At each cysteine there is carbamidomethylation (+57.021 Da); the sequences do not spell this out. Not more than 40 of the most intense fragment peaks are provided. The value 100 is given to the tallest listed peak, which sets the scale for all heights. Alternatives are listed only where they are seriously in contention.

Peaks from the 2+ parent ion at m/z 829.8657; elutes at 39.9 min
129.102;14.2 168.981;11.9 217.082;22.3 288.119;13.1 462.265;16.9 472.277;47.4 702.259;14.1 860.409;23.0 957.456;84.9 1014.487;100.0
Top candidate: SEANDQGPPGEDSVTR
Assignment confidence: strong
Runners-up: -
Mods: none
Chemical formula: C65H103N21O30
Theoretical neutral mass: 1657.7180 Da
Intensity explained: 79%
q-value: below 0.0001
Order taken from the database: S1-E2, N4-Q6, P9-D12, S13-R16
Labelled peaks:
217.08: b2+
288.12: b3+
462.27: y4+
702.26: b7+
860.41: y8+
957.46: y9+
1014.49: y10+

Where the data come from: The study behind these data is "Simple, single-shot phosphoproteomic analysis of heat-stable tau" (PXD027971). Organisms in this study: Macaca mulatta and Rattus norvegicus. The protease here was trypsin. Which instrument? Q Exactive.